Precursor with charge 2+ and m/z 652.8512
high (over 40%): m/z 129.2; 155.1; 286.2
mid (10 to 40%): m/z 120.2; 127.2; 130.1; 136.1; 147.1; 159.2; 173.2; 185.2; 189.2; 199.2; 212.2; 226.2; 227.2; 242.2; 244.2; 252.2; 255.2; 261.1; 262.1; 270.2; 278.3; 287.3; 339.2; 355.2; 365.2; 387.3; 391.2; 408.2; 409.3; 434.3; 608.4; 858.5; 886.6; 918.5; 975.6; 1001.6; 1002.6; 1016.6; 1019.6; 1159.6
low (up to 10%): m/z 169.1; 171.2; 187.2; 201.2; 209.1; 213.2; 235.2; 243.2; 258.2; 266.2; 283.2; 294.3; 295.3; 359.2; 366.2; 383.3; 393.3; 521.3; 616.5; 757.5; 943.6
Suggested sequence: GGYRPLLEGTNK (strong, 90%)
Modified residues: none; Calculated monoisotopic mass: 1303.6884 Da; Backbone bonds with an ion: 7 of 11; Species: Apis mellifera; Observed mass: 1303.688 Da; Peptide ends: one end was not made by the enzyme; Order not shown by the fragments: G1-Y3, P5-L7
Ions assigned: 129.2 is y1-H2O, 147.1 is y1, 136.1 is Imm-Y, 261.1 is y2, 244.2 is y2-NH3, 434.3 is b4, 886.6 is b8, 278.3 is b3, 943.6 is b9, 757.5 is b7

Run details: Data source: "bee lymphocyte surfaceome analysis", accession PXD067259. This one is from Apis mellifera. Conditions of this sample: material: hemocytes; extract: cell-surface tryptic shaving peptides. The digesting enzyme was trypsin. Data were collected with HCD fragmentation on Orbitrap Exploris 240. Low-resolution MS/MS; allow 0.5 m/z on fragment masses.